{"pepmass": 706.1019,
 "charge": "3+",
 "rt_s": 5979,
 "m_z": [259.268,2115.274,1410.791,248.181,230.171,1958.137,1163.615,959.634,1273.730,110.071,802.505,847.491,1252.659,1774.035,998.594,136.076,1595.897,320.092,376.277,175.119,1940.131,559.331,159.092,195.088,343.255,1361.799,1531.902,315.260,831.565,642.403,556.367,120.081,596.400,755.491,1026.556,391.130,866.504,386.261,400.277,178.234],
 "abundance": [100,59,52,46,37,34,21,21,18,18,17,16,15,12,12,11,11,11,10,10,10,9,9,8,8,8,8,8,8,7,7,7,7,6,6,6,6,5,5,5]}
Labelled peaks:
m/z 230.171: tag ion
m/z 1774.035: y14
m/z 175.119: y1
m/z 343.255: b1
m/z 1361.799: y10
m/z 1531.902: y12
m/z 315.260: a1
m/z 831.565: y5
m/z 642.403: b4
m/z 755.491: b5
Assignment: [+229.1629]-LLEGISSNLESVLK[+229.1629]R
Probability correct: 90%
Formula: C88[13C]8H168N22[15N]2O28
Calculated monoisotopic mass: 2115.2669 Da
Mass error: +8.0 ppm
Bonds covered: 6 of 14
Neutral mass: 2115.284 Da
Order taken from the database: L2-E3, S6-E10, S11-K14

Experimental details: The sample was prepared from Bacillus subtilis PY79. Recorded for this sample: strain: PY79; material: mature spores; extract: high pH reversed-phase peptide fraction; fraction: 7. Digestion: trypsin. Instrument used: Orbitrap Fusion.